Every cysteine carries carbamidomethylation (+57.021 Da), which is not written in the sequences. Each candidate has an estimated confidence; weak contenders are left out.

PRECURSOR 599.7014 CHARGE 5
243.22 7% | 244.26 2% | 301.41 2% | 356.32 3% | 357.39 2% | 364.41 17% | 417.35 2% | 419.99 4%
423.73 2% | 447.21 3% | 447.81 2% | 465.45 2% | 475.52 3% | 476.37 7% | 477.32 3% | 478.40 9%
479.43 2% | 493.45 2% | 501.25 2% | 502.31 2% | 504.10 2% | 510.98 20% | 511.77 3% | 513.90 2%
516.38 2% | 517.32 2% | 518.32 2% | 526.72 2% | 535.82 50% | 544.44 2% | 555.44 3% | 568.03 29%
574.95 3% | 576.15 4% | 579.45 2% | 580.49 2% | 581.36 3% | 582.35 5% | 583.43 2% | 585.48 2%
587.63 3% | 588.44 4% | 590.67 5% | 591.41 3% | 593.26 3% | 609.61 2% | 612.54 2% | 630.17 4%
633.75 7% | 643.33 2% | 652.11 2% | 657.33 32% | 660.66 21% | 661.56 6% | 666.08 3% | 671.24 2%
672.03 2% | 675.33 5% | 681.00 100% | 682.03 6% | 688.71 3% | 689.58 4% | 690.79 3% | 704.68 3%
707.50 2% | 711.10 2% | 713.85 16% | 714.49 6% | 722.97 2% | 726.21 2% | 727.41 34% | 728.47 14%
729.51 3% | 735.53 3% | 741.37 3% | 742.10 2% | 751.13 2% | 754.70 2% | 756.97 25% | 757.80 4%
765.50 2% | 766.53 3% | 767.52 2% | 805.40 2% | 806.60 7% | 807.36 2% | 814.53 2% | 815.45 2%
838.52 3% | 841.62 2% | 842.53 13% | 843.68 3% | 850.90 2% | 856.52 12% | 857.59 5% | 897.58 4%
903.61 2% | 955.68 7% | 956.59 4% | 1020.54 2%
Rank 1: HELVHSGYVGGSDYKNPGAAVEPLCLPK (99%)
Chemical formula: C133H204N36O41S | Monoisotopic mass: 2993.4705 Da | Mass error: +0.0 ppm | Intensity explained: 43% | Precursor neutral mass: 2993.471 Da | Order taken from the database: H1-A19, P23-L24, C25-K28
Marked peaks:
517.32  y4
727.41  y6
364.41  y6^2
856.52  y7
955.68  y8
478.40  y8^2
657.33  b19^3
681.00  b20^3
713.85  b21^3
756.97  b22^3
728.47  y6 isotope
857.59  y7 isotope
956.59  y8 isotope

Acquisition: The sample was prepared from Magallana gigas. The sample: material: gill mitochondria; extract: phosphoprotein-enriched mitochondrial proteins. Proteins were proteolysed with trypsin. Fragment masses are of low resolution, good to about 0.5 m/z.